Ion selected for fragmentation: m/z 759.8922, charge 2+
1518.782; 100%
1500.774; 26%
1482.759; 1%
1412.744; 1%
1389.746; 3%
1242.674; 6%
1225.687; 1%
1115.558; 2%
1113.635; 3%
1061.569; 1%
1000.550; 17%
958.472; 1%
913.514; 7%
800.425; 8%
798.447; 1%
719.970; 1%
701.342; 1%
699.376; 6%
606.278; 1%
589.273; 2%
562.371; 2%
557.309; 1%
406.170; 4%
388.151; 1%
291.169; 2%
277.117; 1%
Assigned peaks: 277.117 [b2+]; 291.169 [y3+]; 388.151 [b3-H2O+]; 557.309 [y11++]; 606.278 [b5+]; 699.376 [y7+]; 701.342 [b6-H2O+]; 800.425 [y8+]; 913.514 [y9+]; 1000.550 [y10+]; 1113.635 [y11+]; 1242.674 [y12+]; 1389.746 [y13+]; 1518.782 [precursor+]
Hits: {"EFEISLTHSLASGK": "99%"}
Chemical formula: C67H107N17O23; Monoisotopic mass: 1517.7726 Da; Precursor error: -1.8 ppm; Bond coverage: 8 of 13; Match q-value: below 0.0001

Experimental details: The specimen is from Phytophthora nicotianae. Conditions of this sample: material: zoospore flagella membrane fraction; time: zoospore stage; medium: V8 liquid medium, then 2% water agar for 7 days, zoospores released in water; extract: membrane-enriched (Mem-PER), SDS-PAGE gel band in-gel tryptic digest. Proteolysis was carried out with trypsin. Source instrument: timsTOF Pro.